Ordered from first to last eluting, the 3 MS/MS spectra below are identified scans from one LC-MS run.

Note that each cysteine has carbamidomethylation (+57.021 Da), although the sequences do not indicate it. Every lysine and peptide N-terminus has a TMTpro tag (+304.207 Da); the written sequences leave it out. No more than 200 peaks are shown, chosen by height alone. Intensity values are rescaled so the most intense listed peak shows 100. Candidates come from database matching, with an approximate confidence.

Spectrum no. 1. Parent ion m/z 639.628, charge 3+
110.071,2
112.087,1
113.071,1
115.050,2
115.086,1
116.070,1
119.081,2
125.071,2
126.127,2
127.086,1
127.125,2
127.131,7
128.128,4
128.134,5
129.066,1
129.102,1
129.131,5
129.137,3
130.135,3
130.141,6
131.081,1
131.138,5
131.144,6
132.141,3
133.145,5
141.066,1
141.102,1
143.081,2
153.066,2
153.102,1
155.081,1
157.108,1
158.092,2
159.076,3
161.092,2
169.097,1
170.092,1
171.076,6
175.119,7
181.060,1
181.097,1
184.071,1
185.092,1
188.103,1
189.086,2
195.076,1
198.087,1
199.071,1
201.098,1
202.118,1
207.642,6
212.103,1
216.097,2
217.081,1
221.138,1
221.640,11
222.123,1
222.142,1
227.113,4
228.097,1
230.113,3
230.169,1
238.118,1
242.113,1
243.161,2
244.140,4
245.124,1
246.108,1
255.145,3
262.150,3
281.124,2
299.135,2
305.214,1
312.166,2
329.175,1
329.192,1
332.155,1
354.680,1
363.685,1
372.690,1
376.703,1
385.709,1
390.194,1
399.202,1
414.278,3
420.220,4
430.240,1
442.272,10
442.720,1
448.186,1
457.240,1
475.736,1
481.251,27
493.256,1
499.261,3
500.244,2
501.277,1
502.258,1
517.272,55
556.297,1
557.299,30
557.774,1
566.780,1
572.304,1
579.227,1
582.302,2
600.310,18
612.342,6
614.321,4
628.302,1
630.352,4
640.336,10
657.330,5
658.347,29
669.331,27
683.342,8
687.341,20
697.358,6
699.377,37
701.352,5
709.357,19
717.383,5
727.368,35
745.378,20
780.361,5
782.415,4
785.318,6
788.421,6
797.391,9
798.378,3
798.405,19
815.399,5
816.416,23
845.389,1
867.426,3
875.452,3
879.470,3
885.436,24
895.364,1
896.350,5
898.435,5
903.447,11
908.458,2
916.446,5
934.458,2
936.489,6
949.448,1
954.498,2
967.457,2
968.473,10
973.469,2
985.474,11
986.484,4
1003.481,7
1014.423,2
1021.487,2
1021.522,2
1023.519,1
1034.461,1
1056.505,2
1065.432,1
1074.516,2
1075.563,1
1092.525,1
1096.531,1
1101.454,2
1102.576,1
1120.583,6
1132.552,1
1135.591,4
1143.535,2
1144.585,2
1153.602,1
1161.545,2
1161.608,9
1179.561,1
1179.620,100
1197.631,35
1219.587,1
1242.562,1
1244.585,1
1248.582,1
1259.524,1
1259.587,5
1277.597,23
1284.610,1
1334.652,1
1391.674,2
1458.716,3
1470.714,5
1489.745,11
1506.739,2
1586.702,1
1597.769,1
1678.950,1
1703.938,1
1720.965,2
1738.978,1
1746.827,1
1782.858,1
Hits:
  HDTSASTQST[Phospho]PASSR: 98%
Peak assignments: 110.071 imm H, 112.087 imm R-NH3, 126.127 tag reporter, 127.125 tag reporter, 127.131 tag reporter, 128.128 tag reporter, 128.134 tag reporter, 129.131 tag reporter, 129.137 tag reporter, 130.135 tag reporter, 130.141 tag reporter, 131.081 int(SA-CO), 131.138 tag reporter, 131.144 tag reporter, 132.141 tag reporter, 133.145 tag reporter, 141.066 int(SA-H2O), 141.102 int(PA-CO), 157.108 y1-H2O, 158.092 y1-NH3, 159.076 int(SA), 161.092 int(TS-CO), 169.097 int(PA), 171.076 int(TS-H2O), 175.119 y1, 188.103 int(QS-CO), 189.086 int(TS), 198.087 int(QS-H2O), 199.071 int(DT-H2O), 202.118 int(TQ-CO), 212.103 int(TQ-H2O), 216.097 int(QS), 217.081 int(DT), 221.640 b1(2+), 222.142 b1(2+) isotope, 228.097 int(SAS-H2O), 230.113 int(TQ), 244.140 y2-H2O, 245.124 y2-NH3, 246.108 int(SAS), 262.150 y2, 305.214 cleaved tag, 332.155 y3-NH3, 414.278 a1, 420.220 y4, 442.272 b1, 448.186 y8-H2O(2+), 499.261 y5-H2O, 500.244 y5-NH3, 517.272 y5, 557.299 b2, 557.774 b8-H2O(2+), 566.780 b8(2+), 600.310 y6-H3PO4, 630.352 a3, 658.347 b3, 687.341 y7-H3PO4, 717.383 a4, 727.368 b4-H2O, 745.378 b4, 785.318 y7, 788.421 a5, 798.405 b5-H2O, 815.399 y8-H3PO4, 816.416 b5, 875.452 a6, 885.436 b6-H2O, 895.364 y8-H2O, 896.350 y8-NH3, 903.447 b6, 916.446 y9-H3PO4, 1003.481 y10-H3PO4, 1014.423 y9, 1074.516 y11-H3PO4, 1101.454 y10, 1132.552 b8, 1161.545 y12-H3PO4, 1219.587 b9, 1259.524 y12, 1470.714 b12-H3PO4

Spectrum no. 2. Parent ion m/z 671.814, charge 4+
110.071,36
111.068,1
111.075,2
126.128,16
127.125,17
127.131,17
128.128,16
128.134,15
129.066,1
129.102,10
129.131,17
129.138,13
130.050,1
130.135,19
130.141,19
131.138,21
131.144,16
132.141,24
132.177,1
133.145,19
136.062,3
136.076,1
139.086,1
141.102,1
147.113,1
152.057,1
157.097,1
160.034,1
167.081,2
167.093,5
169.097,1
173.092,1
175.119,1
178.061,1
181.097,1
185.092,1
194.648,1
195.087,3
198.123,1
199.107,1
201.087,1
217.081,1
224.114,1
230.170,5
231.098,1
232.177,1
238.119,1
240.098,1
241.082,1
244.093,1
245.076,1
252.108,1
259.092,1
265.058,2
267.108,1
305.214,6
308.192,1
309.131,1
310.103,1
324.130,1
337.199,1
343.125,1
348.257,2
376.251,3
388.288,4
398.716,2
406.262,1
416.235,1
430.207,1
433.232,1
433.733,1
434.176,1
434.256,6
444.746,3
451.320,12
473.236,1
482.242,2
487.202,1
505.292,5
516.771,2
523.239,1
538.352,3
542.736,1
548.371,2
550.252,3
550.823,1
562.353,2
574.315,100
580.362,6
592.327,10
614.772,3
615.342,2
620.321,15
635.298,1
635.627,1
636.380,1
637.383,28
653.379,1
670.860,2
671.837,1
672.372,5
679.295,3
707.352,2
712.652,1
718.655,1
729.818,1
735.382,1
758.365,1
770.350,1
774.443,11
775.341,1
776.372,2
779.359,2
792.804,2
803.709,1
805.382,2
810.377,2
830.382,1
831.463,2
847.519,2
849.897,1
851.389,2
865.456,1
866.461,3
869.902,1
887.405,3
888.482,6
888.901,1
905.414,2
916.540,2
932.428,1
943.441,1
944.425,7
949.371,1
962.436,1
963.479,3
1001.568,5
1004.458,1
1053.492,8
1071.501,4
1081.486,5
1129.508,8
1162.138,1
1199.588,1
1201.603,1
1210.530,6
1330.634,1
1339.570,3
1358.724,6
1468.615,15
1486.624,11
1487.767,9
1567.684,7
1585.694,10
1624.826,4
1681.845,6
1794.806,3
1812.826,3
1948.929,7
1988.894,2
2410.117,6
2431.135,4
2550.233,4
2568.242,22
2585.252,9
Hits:
  AEDSS[Phospho]EGHEEEVLGGHGEK: 95%
Peak assignments: 110.071 imm H, 111.075 imm H isotope, 126.128 tag reporter, 127.125 tag reporter, 127.131 tag reporter, 128.128 tag reporter, 128.134 tag reporter, 129.131 tag reporter, 129.138 tag reporter, 130.135 tag reporter, 130.141 tag reporter, 131.138 tag reporter, 131.144 tag reporter, 132.141 tag reporter, 133.145 tag reporter, 167.093 int(GH-CO), 195.087 int(GH), 217.081 int(ED-CO), 231.098 int(EE-CO), 241.082 int(EE-H2O), 245.076 int(ED), 252.108 int(GGH), 259.092 int(EE), 267.108 int(HE), 305.214 cleaved tag, 309.131 int(GGHG), 324.130 int(EGH), 348.257 a1, 376.251 b1, 416.235 y5(2+), 444.746 y6(2+), 451.320 y1, 487.202 int(EEEV), 505.292 b2, 550.252 b8-H3PO4(2+), 550.823 y8(2+), 562.353 y2-H2O, 580.362 y2, 592.327 a3, 614.772 b9-H3PO4(2+), 615.342 y9(2+), 620.321 b3, 637.383 y3, 679.295 b10-H3PO4(2+), 707.352 b4, 735.382 y11-H2O(2+), 774.443 y4, 776.372 b5-H3PO4, 792.804 b11(2+), 831.463 y5, 849.897 b13-H3PO4(2+), 888.482 y6, 905.414 b6-H3PO4, 962.436 b7-H3PO4, 1001.568 y7, 1358.724 y10, 1486.624 b11-H3PO4, 1487.767 y11, 1585.694 b12-H3PO4, 1624.826 y12, 1681.845 y13, 1812.826 b15-H3PO4

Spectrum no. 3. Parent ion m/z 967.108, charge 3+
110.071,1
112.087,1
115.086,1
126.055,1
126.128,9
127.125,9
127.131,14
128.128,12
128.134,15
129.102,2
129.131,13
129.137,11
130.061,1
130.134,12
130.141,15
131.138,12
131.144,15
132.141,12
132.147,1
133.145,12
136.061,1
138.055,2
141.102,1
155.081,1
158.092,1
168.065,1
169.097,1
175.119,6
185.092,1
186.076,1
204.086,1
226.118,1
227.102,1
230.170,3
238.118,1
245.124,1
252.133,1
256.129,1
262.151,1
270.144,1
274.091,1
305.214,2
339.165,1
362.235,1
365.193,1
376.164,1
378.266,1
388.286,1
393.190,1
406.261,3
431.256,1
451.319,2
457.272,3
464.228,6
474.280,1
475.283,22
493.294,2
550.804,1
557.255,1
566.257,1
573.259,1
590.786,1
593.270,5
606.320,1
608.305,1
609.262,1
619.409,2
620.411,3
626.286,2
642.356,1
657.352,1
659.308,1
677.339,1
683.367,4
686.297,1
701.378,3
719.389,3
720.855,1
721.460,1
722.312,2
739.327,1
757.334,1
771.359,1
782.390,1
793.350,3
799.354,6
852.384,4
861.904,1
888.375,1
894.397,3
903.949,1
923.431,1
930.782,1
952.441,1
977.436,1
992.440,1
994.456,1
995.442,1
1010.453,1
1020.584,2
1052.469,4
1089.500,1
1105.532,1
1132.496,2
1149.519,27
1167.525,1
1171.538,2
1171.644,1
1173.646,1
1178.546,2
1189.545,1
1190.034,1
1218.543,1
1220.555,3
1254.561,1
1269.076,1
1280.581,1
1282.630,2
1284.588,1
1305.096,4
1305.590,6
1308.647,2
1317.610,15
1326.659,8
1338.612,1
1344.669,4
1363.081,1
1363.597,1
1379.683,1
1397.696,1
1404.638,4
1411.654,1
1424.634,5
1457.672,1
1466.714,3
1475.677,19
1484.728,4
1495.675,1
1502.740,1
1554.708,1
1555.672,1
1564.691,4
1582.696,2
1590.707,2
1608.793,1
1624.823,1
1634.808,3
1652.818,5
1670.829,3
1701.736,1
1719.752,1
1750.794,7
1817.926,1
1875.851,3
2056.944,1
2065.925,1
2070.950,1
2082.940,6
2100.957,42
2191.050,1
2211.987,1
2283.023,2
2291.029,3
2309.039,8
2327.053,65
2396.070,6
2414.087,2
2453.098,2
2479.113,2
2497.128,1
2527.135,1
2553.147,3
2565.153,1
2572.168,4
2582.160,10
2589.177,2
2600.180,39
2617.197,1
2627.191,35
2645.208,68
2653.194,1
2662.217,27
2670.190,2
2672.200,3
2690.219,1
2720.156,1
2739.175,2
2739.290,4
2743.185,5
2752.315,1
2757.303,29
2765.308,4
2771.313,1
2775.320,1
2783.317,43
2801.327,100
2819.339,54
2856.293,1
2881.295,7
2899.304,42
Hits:
  TS[Phospho]PEPQREDASPAPGTTAEEAMSR: 99%
Peak assignments: 112.087 imm R-NH3, 126.128 tag reporter, 127.125 tag reporter, 127.131 tag reporter, 128.128 tag reporter, 128.134 tag reporter, 129.131 tag reporter, 129.137 tag reporter, 130.134 tag reporter, 130.141 tag reporter, 131.138 tag reporter, 131.144 tag reporter, 132.141 tag reporter, 132.147 tag reporter, 133.145 tag reporter, 158.092 y1-NH3, 175.119 y1, 226.118 int(APG), 238.118 int(ASP-H2O), 245.124 y2-NH3, 256.129 int(ASP), 262.151 y2, 305.214 cleaved tag, 376.164 y3-NH3, 378.266 a1, 393.190 y3, 406.261 b1, 464.228 y4, 475.283 b2-H3PO4, 557.255 int(PGTTAE), 566.257 y11-H2O(2+), 573.259 b2, 590.786 b7(2+), 593.270 y5, 606.320 b8-H3PO4(2+), 626.286 int(PQRED), 659.308 y13(2+), 701.378 b4-H3PO4, 722.312 y6, 771.359 a4, 793.350 y7, 799.354 b4, 894.397 y8, 903.949 b15-H3PO4(2+), 977.436 y9-H2O, 994.456 b16-H2O(2+), 995.442 y9, 1052.469 y10, 1089.500 b18(2+), 1132.496 y11-NH3, 1149.519 y11, 1218.543 b20(2+), 1220.555 y12, 1317.610 y13, 1326.659 b9-H3PO4, 1397.696 b10-H3PO4, 1404.638 y14, 1424.634 b9, 1457.672 y15-H2O, 1475.677 y15, 1484.728 b11-H3PO4, 1495.675 b10, 1554.708 a11, 1564.691 b11-H2O, 1582.696 b11, 1590.707 y16, 1652.818 b13-H3PO4, 1701.736 y17-H2O, 1719.752 y17, 1750.794 b13, 1875.851 y18, 2082.940 y20-H2O, 2100.957 y20, 2211.987 y21-H2O, 2309.039 y22-H2O, 2327.053 y22, 2396.070 y23-H3PO4, 2899.304 precursor

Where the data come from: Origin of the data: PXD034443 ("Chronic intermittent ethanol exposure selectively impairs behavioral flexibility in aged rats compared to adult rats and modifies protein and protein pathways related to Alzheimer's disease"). The sample was sourced from Rattus norvegicus. Conditions of this sample: material: hippocampus; time: young adult (8 weeks old at start); extract: phosphopeptide enrichment; tmt mix: ethanol gavage and water gavage rats; fraction: 3. The digesting enzyme was trypsin. Which instrument? Q Exactive HF.